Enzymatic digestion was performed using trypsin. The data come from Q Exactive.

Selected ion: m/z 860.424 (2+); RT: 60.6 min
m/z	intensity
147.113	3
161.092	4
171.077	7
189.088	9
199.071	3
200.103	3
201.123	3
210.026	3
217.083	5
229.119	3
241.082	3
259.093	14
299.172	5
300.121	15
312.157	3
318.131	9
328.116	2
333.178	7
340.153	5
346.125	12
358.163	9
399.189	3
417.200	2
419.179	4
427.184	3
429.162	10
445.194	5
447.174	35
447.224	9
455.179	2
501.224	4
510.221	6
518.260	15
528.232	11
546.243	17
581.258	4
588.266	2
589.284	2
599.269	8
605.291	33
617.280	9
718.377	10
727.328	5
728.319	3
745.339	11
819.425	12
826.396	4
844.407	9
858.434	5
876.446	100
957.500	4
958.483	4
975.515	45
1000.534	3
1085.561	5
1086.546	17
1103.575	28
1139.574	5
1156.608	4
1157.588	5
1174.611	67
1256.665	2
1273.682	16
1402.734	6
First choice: TSEEVAQVGTISANGEK (0.99)
Formula: C70H118N20O30; Observed mass: 1718.833 Da
Peak labels:
ion	m/z
y9	876.446
y12	1174.611
y10	975.515
b4	447.174
y6	605.291
y11	1103.575
y11-NH3	1086.546
b5	546.243
y13	1273.682
b3-H2O	300.121
y5	518.260
internal-EE	259.093
y8	819.425
internal-SEE	346.125
b7	745.339
b5-H2O	528.232
b4-H2O	429.162
y7	718.377
b2	189.088
b6	617.280
b3	318.131
b8	844.407
y4	447.224
internal-EEV	358.163
b6-H2O	599.269
b2-H2O	171.077
y3	333.178
y14	1402.734
b7-H2O	727.328
y11-H2O	1085.561
y12-NH3	1157.588
y9-H2O	858.434
internal-EEV-H2O	340.153
internal-VAQ	299.172
internal-SEEV	445.194
internal-SE	217.083
a4	419.179
y10-NH3	958.483
b8-H2O	826.396
a2	161.092
y10-H2O	957.500
y12-H2O	1156.608
internal-AQ	200.103
internal-EV	229.119
y1	147.113
internal-IS	201.123
b7-NH3	728.319
internal-SE-H2O	199.071
internal-EE-H2O	241.082
y6-NH3	588.266
internal-SEE-H2O	328.116
a6	589.284